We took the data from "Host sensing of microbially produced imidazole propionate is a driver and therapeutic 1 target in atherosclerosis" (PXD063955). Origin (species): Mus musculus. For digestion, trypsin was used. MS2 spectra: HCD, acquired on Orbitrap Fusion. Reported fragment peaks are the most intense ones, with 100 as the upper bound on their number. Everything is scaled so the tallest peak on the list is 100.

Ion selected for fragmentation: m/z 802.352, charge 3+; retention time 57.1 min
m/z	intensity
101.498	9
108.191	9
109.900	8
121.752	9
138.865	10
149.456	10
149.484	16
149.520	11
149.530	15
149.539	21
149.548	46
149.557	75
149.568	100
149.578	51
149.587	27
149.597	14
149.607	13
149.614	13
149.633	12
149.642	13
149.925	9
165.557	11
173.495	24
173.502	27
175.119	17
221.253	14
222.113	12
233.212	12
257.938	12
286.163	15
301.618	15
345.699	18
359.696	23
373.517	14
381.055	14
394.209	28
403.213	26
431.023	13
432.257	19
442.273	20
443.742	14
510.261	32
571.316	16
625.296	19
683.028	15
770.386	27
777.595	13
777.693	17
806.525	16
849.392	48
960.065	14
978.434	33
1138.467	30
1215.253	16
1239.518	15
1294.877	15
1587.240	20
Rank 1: [TMTpro]-HEFSVDM[Oxidation]TC[Carbamidomethyl]EGC[Carbamidomethyl]AEAVSR, probability 99%
PTMs: a TMTpro tag on the N-terminus, oxidation on M7, carbamidomethylation on C9 and carbamidomethylation on C12 | Molecular formula: C91[13C]7H154N26[15N]2O36S3 | Monoisotopic mass: 2404.0418 Da | Explained intensity: 30% | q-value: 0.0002 | Source protein: Copper transport protein ATOX1 (Atox1, O08997) | Residues: 4-21
Peak assignments: [(175.119, "y1 +R"), (432.257, "y4 +AVS"), (849.392, "y8"), (978.434, "y9 +E"), (1138.467, "y10 +C[Carbamidomethyl]"), (1239.518, "y11 +T"), (442.273, "b1 +[TMTpro]-H"), (571.316, "b2 +E"), (286.163, "b2^2"), (359.696, "b3^2 +F"), (403.213, "b4^2 +S"), (510.261, "b6^2 +VD"), (394.209, "b4-H2O^2"), (443.742, "b5-H2O^2"), (625.296, "b8-H2O^2")]